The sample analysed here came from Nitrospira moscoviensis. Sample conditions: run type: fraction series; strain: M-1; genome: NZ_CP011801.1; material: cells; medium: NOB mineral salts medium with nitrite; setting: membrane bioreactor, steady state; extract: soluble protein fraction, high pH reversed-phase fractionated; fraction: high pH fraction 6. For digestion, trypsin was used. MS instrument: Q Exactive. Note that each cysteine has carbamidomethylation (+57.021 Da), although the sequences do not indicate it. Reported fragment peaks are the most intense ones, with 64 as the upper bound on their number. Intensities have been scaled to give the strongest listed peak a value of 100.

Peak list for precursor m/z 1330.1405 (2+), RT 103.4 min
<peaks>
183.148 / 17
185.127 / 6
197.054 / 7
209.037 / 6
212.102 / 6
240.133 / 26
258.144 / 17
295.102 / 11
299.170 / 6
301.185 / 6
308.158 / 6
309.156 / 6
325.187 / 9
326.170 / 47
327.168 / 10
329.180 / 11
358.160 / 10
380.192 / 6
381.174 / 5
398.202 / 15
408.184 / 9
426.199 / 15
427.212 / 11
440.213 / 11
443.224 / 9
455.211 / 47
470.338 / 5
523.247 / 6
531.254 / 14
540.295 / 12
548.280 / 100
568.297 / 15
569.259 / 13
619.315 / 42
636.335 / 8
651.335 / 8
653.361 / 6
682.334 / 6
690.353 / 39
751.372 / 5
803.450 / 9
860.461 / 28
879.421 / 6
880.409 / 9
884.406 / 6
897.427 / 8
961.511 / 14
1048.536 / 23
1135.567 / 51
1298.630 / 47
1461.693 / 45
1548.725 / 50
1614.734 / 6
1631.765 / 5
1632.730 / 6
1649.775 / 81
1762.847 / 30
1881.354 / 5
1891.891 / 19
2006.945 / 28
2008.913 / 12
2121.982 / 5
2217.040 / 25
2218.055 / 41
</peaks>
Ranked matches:
- GSLANPLDEITSYYSSTGLAAPFER (near certain, 99%)
Mods: none; Monoisotopic mass: 2658.2813 Da; Mass error: -5.6 ppm; Intensity explained: 83%; Protein's organism: Nitrospira moscoviensis; Neutral mass: 2658.266 Da; Residues whose order the peaks leave open: G1-L3, P6-L7, G18-L19, P22-R25
Fragment annotation: 185.127 (internal LA) | 212.102 (internal NP) | 240.133 (b3-H2O) | 258.144 (b3) | 299.170 (internal LAN) | 301.185 (a4) | 325.187 (internal NPL) | 326.170 (internal PLD) | 329.180 (b4) | 358.160 (internal LDE) | 426.199 (b5-NH3) | 440.213 (internal NPLD) | 443.224 (b5) | 455.211 (internal PLDE) | 523.247 (b6-NH3) | 531.254 (y4-NH3) | 548.280 (y4) | 568.297 (internal PLDEI) | 619.315 (y5) | 636.335 (b7-NH3) | 653.361 (b7) | 690.353 (y6) | 860.461 (y8) | 879.421 (b9-H2O) | 880.409 (b9-NH3) | 897.427 (b9) | 961.511 (y9) | 1048.536 (y10) | 1135.567 (y11) | 1298.630 (y12) | 1461.693 (y13) | 1548.725 (y14) | 1631.765 (y15-H2O) | 1632.730 (y15-NH3) | 1649.775 (y15) | 1762.847 (y16) | 1891.891 (y17) | 2006.945 (y18) | 2217.040 (y20) | 2218.055 (y20 isotope)